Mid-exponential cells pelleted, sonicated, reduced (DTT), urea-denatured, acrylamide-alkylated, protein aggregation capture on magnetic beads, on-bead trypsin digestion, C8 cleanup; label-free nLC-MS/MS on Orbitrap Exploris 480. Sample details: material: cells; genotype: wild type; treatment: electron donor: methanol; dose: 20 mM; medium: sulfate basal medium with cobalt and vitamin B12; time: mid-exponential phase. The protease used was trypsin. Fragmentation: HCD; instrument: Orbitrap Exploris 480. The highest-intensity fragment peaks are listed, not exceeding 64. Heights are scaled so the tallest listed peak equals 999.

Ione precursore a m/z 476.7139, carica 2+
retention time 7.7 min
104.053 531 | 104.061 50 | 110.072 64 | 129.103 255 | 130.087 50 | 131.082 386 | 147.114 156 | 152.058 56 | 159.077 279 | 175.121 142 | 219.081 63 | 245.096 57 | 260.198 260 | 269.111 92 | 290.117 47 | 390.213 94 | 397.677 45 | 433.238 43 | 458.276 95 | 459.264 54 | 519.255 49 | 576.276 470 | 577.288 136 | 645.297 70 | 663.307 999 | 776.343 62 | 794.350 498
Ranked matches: {"SAMSGETNR": "confident"}
Modifications: none; Chemical formula: C35H61N13O16S; Intensity explained: 73%; Bond coverage: 6 of 8; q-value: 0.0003; Cleavage: one end was not made by the enzyme
Matched peaks: 104.053 (imm(M)); 131.082 (a2); 159.077 (b2); 175.121 (y1); 219.081 (internal MS); 290.117 (b3); 390.213 (y3); 397.677 (y7^2); 519.255 (y4); 576.276 (y5); 645.297 (y6-H2O); 663.307 (y6); 776.343 (y7-H2O); 794.350 (y7)